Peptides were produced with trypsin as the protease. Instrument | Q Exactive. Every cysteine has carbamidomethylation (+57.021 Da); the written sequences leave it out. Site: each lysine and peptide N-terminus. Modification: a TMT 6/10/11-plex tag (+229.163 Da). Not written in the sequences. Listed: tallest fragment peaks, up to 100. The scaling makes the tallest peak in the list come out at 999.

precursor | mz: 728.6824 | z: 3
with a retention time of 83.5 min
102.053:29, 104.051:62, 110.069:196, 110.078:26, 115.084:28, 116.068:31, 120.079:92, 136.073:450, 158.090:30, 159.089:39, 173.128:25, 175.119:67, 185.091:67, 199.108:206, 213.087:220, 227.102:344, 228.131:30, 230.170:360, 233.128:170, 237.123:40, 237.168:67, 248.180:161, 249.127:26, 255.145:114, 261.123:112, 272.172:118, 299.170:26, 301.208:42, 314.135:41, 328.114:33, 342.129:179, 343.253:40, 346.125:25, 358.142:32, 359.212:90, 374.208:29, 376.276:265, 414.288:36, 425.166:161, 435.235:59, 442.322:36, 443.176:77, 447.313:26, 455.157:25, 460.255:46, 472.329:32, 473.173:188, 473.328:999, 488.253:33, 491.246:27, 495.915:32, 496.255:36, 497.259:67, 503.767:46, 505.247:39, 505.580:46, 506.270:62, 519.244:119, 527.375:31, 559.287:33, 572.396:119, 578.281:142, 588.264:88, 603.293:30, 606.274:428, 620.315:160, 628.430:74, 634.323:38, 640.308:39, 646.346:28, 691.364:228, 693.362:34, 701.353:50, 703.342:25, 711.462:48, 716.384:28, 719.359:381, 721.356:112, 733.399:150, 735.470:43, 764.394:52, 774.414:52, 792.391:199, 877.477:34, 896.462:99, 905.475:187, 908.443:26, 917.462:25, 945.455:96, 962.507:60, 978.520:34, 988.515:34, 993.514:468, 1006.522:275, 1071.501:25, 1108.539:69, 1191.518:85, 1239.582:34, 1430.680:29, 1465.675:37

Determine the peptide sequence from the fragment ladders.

Precursor m/z 728.6824, charge 3+, neutral mass 2183.025 Da.

y series, read from the C-terminus, beginning at water plus a proton (19.018):
y1 175.119: +156.101 = R
y2 272.172: +97.053 = P
y3 435.235: +163.063 = Y
y4 506.270: +71.035 = A
y5 620.315: +114.045 = N
y6 733.399: +113.084 = L/I
y7 896.462: +163.063 = Y
y8 993.514: +97.052 = P
y9 1108.539: +115.025 = D
y10 1239.582: +131.043 = M
y12 1465.675: +226.093 = a gap that may be E + P (this step gives no order)
The whole peptide (MH+) lies 718.36 above the last y ion, matching unidentified residues

b fragments, read from the N-terminus, starting with one proton (1.007):
b1 359.212: +358.205 = E with the terminal +229.16
b2 519.244: +160.032 = C(+57.02)
b3 606.274: +87.030 = S
b4 719.359: +113.085 = L/I
b6 945.455: +226.096 = a gap that may be E + P (this step gives no order)
b8 1191.518: +246.063 = a gap that may be D + M (this step gives no order)

From these steps alone: ECSL{226.096}MDPYLNAYPR. Read L as L or I.

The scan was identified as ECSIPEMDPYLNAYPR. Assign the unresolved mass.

- PE: calculated 226.095, observed 226.096
Its calculated mass is 2183.023 Da, and the precursor gives 2183.025.

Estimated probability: 0.99
Peak assignments:
| m/z | ion |
|---|---|
| 104.051 | imm. M |
| 136.073 | imm. Y |
| 158.090 | y1-17 |
| 175.119 | y1 |
| 230.170 | intact tag |
| 255.145 | y2-17 |
| 272.172 | y2 |
| 299.170 | LNA internal |
| 358.142 | PEM internal |
| 359.212 | b1 |
| 374.208 | PYL internal |
| 435.235 | y3 |
| 473.173 | PEMD internal |
| 488.253 | PYLN internal |
| 491.246 | a2 |
| 497.259 | y8^2 |
| 506.270 | y4 |
| 519.244 | b2 |
| 559.287 | PYLNA internal |
| 578.281 | a3 |
| 588.264 | b3-18 |
| 603.293 | y5-17 |
| 606.274 | b3 |
| 620.315 | y5 |
| 691.364 | a4 |
| 701.353 | b4-18 |
| 719.359 | b4 |
| 733.399 | y6 |
| 896.462 | y7 |
| 917.462 | a6 |
| 945.455 | b6 |
| 993.514 | y8 |
| 1108.539 | y9 |
| 1191.518 | b8 |
| 1239.582 | y10 |
| 1465.675 | y12 |